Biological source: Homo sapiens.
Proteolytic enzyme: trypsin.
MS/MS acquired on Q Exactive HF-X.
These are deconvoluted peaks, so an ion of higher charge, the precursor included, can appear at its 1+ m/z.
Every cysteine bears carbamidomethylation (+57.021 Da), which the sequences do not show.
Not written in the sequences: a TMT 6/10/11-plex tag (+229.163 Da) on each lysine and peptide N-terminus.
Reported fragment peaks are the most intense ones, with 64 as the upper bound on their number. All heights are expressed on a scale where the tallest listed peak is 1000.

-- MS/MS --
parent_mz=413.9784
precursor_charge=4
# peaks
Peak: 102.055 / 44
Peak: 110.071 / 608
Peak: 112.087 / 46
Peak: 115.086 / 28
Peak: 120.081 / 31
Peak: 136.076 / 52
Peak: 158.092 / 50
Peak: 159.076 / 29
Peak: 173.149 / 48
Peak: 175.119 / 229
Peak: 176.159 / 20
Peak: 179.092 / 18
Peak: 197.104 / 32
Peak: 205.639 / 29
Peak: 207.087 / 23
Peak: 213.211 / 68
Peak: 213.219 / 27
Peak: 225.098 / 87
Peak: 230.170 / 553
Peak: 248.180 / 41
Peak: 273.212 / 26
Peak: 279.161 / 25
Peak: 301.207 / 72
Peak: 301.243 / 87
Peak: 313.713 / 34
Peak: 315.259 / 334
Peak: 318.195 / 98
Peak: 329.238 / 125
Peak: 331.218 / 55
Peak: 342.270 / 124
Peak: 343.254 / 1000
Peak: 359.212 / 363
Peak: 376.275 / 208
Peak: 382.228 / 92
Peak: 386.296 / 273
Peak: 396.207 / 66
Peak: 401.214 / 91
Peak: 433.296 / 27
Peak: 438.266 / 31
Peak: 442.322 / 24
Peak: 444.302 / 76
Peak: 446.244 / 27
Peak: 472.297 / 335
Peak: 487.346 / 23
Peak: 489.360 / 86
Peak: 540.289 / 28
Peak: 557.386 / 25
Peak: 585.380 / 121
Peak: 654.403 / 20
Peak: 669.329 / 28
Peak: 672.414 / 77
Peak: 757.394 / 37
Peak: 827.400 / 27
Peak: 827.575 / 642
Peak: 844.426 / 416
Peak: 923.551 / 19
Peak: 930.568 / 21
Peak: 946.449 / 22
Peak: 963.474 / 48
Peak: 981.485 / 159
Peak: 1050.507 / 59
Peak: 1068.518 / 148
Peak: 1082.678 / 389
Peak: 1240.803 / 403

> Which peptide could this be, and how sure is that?
ELLSHSAERPER
Confidence: confident, 99%

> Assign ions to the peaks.
110.07 = immonium H | 230.17 = cleaved tag | 844.43 = y7 | 359.21 = b1 | 472.30 = b2 | 175.12 = y1 | 981.49 = y8 | 1068.52 = y9 | 585.38 = b3 | 401.21 = y3 | 672.41 = b4 | 444.30 = a2 | 1050.51 = y9-H2O | 331.22 = a1 | 158.09 = y1-NH3 | 963.47 = y8-H2O | 112.09 = immonium R-NH3 | 102.06 = immonium E | 757.39 = y6 | 540.29 = y4-NH3 | 669.33 = y5-NH3 | 827.40 = y7-NH3 | 279.16 = y4++ | 557.39 = a3 | 654.40 = b4-H2O

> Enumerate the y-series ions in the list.
y1, y3, y4, y6, y7, y8 and y9.

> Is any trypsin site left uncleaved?
Zero missed sites.